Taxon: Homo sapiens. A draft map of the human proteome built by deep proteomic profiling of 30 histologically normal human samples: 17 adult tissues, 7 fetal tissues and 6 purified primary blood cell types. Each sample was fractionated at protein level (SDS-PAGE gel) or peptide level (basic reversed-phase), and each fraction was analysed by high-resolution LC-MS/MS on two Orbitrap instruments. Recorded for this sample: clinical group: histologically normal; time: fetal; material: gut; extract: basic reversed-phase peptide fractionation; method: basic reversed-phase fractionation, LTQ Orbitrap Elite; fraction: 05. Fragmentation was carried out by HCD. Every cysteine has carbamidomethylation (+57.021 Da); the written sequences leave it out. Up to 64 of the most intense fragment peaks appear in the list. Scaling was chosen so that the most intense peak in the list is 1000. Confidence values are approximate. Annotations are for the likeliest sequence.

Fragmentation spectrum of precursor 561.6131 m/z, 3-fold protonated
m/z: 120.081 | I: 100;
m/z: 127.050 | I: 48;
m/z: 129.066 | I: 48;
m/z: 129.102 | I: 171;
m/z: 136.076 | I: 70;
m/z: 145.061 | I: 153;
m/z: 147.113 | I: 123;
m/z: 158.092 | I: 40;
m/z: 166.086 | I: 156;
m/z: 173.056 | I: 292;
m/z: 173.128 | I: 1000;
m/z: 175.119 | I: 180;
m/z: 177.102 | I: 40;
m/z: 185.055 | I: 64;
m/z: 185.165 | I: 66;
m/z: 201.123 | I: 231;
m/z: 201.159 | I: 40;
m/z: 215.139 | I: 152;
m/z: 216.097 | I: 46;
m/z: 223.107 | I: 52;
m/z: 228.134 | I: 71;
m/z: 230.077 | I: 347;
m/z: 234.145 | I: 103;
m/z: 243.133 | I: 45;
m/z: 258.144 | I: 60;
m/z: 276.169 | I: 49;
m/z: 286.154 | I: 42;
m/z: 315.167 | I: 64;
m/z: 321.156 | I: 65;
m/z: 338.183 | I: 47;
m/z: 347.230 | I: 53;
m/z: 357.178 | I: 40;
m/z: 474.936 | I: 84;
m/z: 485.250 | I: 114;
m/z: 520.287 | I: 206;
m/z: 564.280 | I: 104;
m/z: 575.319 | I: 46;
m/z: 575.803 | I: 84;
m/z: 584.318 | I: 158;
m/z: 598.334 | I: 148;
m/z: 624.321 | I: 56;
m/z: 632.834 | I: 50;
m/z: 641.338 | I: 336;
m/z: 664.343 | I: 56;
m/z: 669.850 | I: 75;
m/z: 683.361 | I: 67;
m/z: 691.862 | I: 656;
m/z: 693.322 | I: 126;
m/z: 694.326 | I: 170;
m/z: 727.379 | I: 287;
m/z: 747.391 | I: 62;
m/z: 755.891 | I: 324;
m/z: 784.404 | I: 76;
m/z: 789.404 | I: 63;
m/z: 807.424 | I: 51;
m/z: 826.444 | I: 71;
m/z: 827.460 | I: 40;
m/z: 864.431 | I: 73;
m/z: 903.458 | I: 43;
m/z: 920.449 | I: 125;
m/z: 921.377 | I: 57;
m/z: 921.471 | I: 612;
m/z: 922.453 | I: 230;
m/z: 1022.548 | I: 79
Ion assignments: 691.862 is y11 2+, 230.077 is b3, 641.338 is y10 2+, 755.891 is y13 2+, 173.056 is b2, 727.379 is y5, 520.287 is y8 2+, 175.119 is y1, 584.318 is y9 2+, 145.061 is a2, 215.139 is internal-EI-CO, 598.334 is y4, 485.250 is y3, 120.081 is imm(F), 575.803 is y9-NH3 2+, 1022.548 is y8-NH3, 784.404 is y14 2+, 826.444 is y6, 136.076 is imm(Y), 321.156 is y2-NH3, 129.066 is internal-GA, 338.183 is y2, 216.097 is internal-TN, 243.133 is internal-EI, 158.092 is y1-NH3
Likeliest peptide: DGGATNQGRVEIFYR - 0.99
PTMs: none; Monoisotopic mass: 1681.8172 Da; Intensity explained: 47%; Backbone bonds with an ion: 13 of 14; Species: Homo sapiens; Order not fixed by the main ion series: G8-R9